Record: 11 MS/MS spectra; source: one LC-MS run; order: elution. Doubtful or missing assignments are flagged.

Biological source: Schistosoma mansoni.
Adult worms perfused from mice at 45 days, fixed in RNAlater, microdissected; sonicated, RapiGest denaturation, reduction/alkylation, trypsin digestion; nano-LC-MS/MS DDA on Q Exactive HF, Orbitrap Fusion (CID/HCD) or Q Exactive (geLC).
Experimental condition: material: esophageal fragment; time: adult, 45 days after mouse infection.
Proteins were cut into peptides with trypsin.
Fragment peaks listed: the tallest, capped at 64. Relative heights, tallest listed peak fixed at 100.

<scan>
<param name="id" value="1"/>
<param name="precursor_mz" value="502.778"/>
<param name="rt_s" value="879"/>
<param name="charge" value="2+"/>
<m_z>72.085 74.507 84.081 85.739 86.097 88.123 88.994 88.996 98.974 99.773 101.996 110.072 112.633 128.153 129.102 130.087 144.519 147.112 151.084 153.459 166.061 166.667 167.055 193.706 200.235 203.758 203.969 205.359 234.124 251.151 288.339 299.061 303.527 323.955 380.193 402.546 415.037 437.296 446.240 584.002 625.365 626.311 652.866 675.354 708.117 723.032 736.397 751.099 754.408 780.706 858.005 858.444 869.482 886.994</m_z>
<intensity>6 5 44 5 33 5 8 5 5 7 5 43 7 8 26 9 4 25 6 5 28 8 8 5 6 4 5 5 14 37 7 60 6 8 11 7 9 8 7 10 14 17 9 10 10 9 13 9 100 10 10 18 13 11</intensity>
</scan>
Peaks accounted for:
ion	m/z
y1 +K	147.112
y5	625.365
y6 +E	754.408
y7²⁺ +H	446.240
b2 +LH	251.151
b3 +E	380.193
b7	858.444
y1-H2O	129.102
y1-NH3	130.087
y6-H2O	736.397
immonium K-NH3	84.081
immonium L/I	86.097
immonium H	110.072
Hits:
1. LHEHVEIK (prob. 0.65)

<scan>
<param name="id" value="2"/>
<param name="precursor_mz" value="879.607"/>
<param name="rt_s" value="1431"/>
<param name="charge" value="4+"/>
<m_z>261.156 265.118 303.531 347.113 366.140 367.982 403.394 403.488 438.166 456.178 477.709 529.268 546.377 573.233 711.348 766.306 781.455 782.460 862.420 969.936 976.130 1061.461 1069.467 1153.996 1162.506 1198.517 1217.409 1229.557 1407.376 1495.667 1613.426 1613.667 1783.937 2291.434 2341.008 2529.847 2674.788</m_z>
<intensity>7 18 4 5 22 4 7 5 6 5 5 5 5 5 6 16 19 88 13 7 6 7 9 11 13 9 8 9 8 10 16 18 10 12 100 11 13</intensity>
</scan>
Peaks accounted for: -
Hits: no reliable match

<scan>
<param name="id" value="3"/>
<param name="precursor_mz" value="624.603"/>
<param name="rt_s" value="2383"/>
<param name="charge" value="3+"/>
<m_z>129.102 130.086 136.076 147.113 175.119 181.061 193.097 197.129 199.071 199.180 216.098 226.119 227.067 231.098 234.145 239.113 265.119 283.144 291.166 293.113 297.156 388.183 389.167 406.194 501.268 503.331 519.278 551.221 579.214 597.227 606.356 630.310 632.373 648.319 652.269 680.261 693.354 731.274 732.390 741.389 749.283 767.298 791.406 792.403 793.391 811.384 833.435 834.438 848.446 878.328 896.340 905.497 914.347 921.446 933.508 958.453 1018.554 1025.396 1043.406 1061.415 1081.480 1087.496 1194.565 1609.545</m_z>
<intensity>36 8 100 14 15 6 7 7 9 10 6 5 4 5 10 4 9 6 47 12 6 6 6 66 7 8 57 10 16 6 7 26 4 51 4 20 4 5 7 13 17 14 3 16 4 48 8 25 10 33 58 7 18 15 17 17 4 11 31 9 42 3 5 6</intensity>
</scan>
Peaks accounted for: -
Hits: no confident match
Some peaks fit a peptide that may have been co-isolated: LKEC[Carbamidomethyl]ESVNNDLIC[Carbamidomethyl]EC[Carbamidomethyl]ESLKR [z=4] - y1 175.119, y4 503.331, y5 632.373, y6 792.403, y7 921.446, y8 1081.480, y9 1194.565

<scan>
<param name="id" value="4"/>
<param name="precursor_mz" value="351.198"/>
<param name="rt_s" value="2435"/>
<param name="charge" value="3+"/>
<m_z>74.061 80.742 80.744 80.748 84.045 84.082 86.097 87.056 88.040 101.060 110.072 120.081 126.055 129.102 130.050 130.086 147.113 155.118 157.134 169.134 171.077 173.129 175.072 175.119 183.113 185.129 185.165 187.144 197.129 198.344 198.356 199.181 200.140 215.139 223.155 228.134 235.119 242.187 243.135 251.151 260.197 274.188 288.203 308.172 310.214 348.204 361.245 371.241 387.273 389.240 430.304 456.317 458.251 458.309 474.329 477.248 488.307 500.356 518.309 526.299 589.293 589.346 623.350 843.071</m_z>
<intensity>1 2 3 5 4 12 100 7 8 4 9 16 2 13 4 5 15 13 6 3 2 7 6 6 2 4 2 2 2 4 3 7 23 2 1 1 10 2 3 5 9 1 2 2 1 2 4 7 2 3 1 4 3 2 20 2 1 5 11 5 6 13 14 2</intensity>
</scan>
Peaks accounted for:
ion	m/z
y1 +K	147.113
y1²⁺	74.061
y3 +LE	389.240
y4 +H	526.299
y5 +P	623.350
y1-H2O	129.102
y1-NH3	130.086
a1	88.040
a2	175.072
int(IPH)	348.204
int(PHLE)	477.248
immonium E-H2O	84.045
immonium K-NH3	84.082
immonium L/I	86.097
immonium H	110.072
Hits:
1. DSIIPHLEK (prob. 0.45)

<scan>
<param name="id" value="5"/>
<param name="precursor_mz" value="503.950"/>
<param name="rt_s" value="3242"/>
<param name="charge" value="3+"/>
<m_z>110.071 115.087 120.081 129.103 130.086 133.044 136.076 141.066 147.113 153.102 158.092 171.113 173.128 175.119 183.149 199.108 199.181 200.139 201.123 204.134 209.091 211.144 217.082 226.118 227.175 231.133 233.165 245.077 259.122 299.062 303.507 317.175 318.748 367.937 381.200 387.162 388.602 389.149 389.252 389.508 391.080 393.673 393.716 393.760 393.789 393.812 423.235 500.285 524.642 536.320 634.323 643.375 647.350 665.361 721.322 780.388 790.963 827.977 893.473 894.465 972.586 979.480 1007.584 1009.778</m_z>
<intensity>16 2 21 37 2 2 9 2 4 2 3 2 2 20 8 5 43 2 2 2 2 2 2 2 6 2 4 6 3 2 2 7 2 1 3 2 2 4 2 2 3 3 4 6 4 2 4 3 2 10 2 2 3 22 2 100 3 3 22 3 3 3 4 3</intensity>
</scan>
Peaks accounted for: -
Hits: no confident match

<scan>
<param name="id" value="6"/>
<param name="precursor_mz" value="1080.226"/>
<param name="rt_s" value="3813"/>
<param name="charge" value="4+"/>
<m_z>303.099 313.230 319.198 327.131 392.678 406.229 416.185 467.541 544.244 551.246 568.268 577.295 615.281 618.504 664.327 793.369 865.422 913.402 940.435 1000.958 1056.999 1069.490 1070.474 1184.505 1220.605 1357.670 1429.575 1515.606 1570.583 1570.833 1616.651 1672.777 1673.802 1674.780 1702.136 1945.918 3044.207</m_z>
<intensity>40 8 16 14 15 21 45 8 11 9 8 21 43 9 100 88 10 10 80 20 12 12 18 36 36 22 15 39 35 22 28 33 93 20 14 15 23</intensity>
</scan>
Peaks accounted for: -
Hits: no confident match

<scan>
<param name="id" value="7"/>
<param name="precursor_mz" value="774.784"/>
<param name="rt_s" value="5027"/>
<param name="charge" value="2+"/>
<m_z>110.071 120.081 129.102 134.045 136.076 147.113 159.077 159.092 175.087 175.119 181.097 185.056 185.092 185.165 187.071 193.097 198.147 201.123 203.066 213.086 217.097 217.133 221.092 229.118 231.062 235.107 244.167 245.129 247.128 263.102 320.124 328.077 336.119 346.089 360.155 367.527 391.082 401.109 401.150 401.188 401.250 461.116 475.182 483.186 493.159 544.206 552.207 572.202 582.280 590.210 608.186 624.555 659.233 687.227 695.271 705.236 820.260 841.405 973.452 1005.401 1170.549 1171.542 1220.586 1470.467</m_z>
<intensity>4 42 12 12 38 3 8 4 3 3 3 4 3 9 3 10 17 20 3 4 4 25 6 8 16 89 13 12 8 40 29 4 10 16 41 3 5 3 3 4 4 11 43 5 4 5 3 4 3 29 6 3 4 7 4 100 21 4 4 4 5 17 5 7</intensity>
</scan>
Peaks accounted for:
ion	m/z
y1 +D	134.045
y2 +L	247.128
b2 +DF	263.102
b3 +G	320.124
b4 +Y	483.186
b6 +DP	695.271
y2-H2O	229.118
a2	235.107
int(GYD)	336.119
int(DDD)	346.089
int(DPF)	360.155
int(DDDD)	461.116
int(DPFD)	475.182
int(FDDD)	493.159
int(PFDDD)	590.210
int(PFDDDD)	705.236
immonium F	120.081
immonium Y	136.076
Hits:
1. DFGYDPFDDDDLD (prob. 0.75)

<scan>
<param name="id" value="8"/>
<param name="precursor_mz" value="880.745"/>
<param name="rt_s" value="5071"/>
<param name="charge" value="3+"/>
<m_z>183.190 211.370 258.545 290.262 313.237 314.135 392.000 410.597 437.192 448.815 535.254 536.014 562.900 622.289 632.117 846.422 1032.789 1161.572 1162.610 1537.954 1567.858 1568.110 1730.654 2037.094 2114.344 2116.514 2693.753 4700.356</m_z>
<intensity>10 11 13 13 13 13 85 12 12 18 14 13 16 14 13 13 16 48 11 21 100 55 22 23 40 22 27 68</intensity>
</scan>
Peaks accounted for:
ion	m/z
y4	535.254
y5 +S	622.289
y10	1161.572
Hits:
1. YGC[Carbamidomethyl]IPDETEVMALPESLLSEVC[Carbamidomethyl]K (prob. 0.60)

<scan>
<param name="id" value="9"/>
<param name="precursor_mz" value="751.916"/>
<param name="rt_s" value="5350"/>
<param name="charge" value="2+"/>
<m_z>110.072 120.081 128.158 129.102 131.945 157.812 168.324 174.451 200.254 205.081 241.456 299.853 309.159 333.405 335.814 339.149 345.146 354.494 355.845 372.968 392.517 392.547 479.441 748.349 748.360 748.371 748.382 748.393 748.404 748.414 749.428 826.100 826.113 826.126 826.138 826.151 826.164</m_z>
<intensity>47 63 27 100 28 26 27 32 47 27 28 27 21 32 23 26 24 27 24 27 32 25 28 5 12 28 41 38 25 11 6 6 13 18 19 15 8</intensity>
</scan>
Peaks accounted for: -
Hits: unknown

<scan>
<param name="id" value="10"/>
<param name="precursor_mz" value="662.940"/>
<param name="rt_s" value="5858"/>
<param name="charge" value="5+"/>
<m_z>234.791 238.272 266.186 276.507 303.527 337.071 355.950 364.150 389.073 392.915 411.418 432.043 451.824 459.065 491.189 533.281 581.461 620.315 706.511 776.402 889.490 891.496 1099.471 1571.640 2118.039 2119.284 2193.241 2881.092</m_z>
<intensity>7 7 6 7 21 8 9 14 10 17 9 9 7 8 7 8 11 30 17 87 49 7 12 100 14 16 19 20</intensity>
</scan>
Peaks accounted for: -
Hits: none found

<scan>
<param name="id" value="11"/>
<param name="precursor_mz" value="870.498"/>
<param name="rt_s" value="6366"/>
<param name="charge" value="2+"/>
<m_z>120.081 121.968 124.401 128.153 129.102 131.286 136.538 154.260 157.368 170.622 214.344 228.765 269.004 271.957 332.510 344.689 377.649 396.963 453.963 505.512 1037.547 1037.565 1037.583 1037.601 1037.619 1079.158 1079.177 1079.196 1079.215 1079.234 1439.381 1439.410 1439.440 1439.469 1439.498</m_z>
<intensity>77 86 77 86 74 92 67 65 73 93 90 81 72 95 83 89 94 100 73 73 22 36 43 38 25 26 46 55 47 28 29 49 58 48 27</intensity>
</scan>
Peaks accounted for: -
Hits: no reliable match